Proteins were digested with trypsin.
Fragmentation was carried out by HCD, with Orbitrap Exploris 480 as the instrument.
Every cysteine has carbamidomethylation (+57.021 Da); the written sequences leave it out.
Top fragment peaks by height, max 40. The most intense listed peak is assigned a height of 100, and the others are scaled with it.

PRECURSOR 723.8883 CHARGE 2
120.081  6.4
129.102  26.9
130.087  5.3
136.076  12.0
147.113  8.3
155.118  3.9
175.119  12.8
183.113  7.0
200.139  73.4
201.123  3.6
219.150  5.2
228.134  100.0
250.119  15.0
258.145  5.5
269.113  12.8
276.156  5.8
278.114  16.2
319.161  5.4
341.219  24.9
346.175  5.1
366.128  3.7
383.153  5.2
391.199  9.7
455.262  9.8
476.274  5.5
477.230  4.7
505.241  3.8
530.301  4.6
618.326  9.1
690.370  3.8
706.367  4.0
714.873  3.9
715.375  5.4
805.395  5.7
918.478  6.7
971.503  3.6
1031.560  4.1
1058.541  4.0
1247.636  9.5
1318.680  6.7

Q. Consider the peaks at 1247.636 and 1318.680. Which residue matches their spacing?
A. The peaks are 71.044 apart, matching alanine (A) with residue mass 71.037.

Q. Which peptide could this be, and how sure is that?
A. KASQ(+0.98)LLDVDSIEK
Confidence: confident

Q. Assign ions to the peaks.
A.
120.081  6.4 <unknown>
129.102  26.9 <y1-H2O>
130.087  5.3 <y1-NH3>
136.076  12.0 <unknown>
147.113  8.3 <y1>
155.118  3.9 <unknown>
175.119  12.8 <unknown>
183.113  7.0 <b2-NH3>
200.139  73.4 <b2>
201.123  3.6 <unknown>
219.150  5.2 <unknown>
228.134  100.0 <unknown>
250.119  15.0 <unknown>
258.145  5.5 <y2-H2O>
269.113  12.8 <unknown>
276.156  5.8 <y2>
278.114  16.2 <unknown>
319.161  5.4 <unknown>
341.219  24.9 <unknown>
346.175  5.1 <unknown>
366.128  3.7 <unknown>
383.153  5.2 <unknown>
391.199  9.7 <unknown>
455.262  9.8 <unknown>
476.274  5.5 <y4>
477.230  4.7 <unknown>
505.241  3.8 <unknown>
530.301  4.6 <unknown>
618.326  9.1 <unknown>
690.370  3.8 <y6>
706.367  4.0 <unknown>
714.873  3.9 <unknown>
715.375  5.4 <prec-NH3++>
805.395  5.7 <y7>
918.478  6.7 <y8>
971.503  3.6 <b9>
1031.560  4.1 <y9>
1058.541  4.0 <b10>
1247.636  9.5 <y11>
1318.680  6.7 <y12>

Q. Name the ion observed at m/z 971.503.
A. Peak at m/z 971.503, assigned b9: the first 9 residues (KASQLLDVD), charge 1+.